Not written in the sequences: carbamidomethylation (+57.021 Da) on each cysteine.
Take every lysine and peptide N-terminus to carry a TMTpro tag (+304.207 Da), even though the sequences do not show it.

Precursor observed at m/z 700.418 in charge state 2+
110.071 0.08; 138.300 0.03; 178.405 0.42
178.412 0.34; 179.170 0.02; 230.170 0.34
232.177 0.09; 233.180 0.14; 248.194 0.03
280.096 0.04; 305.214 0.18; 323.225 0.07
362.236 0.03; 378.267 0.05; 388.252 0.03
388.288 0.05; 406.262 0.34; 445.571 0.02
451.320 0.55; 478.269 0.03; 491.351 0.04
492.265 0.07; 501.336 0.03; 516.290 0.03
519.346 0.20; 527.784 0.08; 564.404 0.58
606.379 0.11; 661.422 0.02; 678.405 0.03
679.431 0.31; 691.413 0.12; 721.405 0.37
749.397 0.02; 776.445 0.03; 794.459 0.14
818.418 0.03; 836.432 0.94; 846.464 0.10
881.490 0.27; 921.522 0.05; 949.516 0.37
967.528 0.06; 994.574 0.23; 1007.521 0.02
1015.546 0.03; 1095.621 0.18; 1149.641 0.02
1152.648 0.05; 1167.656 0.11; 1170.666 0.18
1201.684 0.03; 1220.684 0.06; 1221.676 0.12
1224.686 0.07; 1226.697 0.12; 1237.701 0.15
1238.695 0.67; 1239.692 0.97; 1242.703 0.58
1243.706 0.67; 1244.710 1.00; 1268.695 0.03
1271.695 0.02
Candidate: TLSDDIK, firm, 99%
Calculated mass: 1398.8215 Da
Intensity explained: 41%
Bonds covered: 6 of 6
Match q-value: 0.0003
Neutral mass: 1398.821 Da
Order taken from the database: none
Explained peaks:
451.320	y1
564.404	y2
679.431	y3
794.459	y4
881.490	y5
994.574	y6
406.262	b1
519.346	b2
606.379	b3
721.405	b4
836.432	b5
949.516	b6
661.422	y3-H2O
776.445	y4-H2O
501.336	b2-H2O
818.418	b5-H2O
378.267	a1
491.351	a2
921.522	a6
691.413	precursor-H2O²⁺
305.214	tag ion

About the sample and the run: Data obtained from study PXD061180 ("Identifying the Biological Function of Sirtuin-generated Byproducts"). Sample organism: Homo sapiens. The sample: strain: HCT116; material: cell lysate; extract: soluble fraction after 48-58 °C heat gradient; multiplexed treatments: water control, O-acetyl-ADP-ribose, ADP-ribose, nicotinamide, NAD, AMP (1 mM each). Proteolysis: trypsin. Instrument and fragmentation method: Orbitrap Fusion Lumos, HCD.